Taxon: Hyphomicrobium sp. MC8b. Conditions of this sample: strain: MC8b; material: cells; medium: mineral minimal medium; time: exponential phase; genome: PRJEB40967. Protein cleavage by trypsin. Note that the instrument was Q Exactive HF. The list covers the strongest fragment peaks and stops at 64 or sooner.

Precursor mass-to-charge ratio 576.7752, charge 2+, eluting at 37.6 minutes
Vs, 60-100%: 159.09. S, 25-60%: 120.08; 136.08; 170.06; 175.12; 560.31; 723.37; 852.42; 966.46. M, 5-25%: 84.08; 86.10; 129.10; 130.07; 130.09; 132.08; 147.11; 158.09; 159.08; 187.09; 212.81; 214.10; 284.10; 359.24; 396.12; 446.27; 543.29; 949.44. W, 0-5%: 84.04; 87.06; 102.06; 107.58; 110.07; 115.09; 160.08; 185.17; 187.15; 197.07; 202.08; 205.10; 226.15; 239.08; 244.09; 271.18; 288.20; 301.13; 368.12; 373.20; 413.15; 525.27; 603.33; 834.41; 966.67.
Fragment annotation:
175.12,y1
288.20,y2
359.24,y3
446.27,y4
560.31,y5
723.37,y6
852.42,y7
966.46,y8
301.13,b2
158.09,y1-NH3
271.18,y2-NH3
543.29,y5-NH3
834.41,y7-H2O
949.44,y8-NH3
284.10,b2-NH3
413.15,b3-NH3
159.08,int(SA)
202.08,int(NS)
244.09,int(NE)
84.04,Imm-E-H2O
86.10,Imm-L/I
87.06,Imm-N
102.06,Imm-E
136.08,Imm-Y
159.09,Imm-W
Peptide: WNEYNSALR
Reliability: 99%
Modifications: none
Elemental formula: C51H73N15O16
Theoretical neutral mass: 1151.5360 Da
Error: -0.1 ppm
Intensity explained: 61%
Cleavages seen: 8 of 8
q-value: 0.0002
Precursor neutral mass: 1151.536 Da
Order taken from the database: none